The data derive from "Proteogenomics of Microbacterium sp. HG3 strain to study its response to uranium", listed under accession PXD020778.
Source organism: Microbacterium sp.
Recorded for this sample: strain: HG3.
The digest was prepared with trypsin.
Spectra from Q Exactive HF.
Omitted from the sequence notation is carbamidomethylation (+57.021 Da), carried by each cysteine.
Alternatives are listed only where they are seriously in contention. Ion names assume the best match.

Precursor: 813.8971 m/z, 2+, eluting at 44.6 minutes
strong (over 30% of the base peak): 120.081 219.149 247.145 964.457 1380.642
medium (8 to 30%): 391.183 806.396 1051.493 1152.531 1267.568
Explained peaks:
mz,ion
120.081,imm(F)
219.149,a_2
247.145,b_2
391.183,y_3
806.396,y_8
964.457,y_10
1051.493,y_11
1152.531,y_12
1267.568,y_13
1380.642,y_14
Putative peptide: VFLDTSGTGTTGVDEK (fairly high, 90%)
Chemical formula: C69H111N17O28; Monoisotopic mass: 1625.7784 Da; Explained intensity: 100%; Bond coverage: 7 of 15; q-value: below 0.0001; Residues whose order the peaks leave open: V1-F2, G7-T8, G9-V13, D14-K16